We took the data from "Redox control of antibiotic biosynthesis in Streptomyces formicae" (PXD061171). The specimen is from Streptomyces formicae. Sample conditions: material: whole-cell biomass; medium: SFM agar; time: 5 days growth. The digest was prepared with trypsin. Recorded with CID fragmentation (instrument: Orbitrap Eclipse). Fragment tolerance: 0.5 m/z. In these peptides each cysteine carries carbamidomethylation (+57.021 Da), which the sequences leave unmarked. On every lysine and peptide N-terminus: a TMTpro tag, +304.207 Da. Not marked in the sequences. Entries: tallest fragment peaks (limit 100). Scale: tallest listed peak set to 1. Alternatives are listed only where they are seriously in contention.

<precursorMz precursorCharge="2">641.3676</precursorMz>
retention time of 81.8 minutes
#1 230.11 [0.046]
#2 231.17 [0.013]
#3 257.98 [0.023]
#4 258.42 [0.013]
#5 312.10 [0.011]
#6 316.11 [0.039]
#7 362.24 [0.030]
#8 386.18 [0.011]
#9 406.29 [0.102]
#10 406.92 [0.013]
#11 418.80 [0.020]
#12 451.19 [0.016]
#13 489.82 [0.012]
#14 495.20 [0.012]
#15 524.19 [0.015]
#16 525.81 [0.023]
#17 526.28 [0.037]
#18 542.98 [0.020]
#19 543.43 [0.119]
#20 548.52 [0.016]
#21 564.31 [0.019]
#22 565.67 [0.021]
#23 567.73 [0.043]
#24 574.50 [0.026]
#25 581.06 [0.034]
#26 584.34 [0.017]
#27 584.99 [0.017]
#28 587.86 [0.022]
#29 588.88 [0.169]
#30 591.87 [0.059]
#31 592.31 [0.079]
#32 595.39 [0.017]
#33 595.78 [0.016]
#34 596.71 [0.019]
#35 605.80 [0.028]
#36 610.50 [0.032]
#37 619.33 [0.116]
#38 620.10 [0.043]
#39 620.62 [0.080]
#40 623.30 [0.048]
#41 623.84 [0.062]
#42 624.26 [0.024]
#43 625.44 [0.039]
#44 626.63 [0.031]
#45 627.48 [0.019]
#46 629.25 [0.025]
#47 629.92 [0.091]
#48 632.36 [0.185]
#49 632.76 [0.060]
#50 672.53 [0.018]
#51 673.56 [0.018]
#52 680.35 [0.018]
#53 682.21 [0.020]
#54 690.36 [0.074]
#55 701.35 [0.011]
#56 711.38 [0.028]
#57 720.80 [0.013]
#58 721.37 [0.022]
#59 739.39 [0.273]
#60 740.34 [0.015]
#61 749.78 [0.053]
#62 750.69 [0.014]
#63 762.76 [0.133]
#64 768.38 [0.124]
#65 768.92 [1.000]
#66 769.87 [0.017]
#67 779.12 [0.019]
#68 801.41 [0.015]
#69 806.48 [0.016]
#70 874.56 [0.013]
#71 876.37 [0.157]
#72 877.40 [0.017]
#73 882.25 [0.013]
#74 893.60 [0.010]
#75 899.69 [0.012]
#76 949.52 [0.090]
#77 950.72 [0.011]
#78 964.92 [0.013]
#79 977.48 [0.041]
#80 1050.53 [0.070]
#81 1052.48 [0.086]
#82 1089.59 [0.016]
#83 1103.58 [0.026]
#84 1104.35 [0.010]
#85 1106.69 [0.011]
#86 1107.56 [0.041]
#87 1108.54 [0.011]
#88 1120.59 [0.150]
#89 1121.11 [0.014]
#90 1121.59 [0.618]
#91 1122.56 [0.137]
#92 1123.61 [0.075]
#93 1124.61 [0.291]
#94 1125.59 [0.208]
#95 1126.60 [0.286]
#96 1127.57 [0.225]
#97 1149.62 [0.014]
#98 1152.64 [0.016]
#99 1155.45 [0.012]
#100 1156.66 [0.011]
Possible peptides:
1. TWFPLTGR - very high
Calculated mass: 1280.7202 Da; Share of listed intensity explained: 20%; Bonds covered: 6 of 7; Protein: 4'-phosphopantetheinyl transferase entD (KY5_0438, A0A291Q1T9); Location: 166-173; Species: Streptomyces formicae
Marked peaks:
  739.39 b3
  632.36 precursor-18^2
  876.37 y7
  543.43 y5
  406.29 b1
  949.52 b5
  592.31 b2
  690.36 y6
  1050.53 b6
  1107.56 b7
  316.11 y3-17
  526.28 y5-17
  711.38 a3
  721.37 b3-18
  877.40 y7+i
  740.34 b3+i
  1108.54 b7+i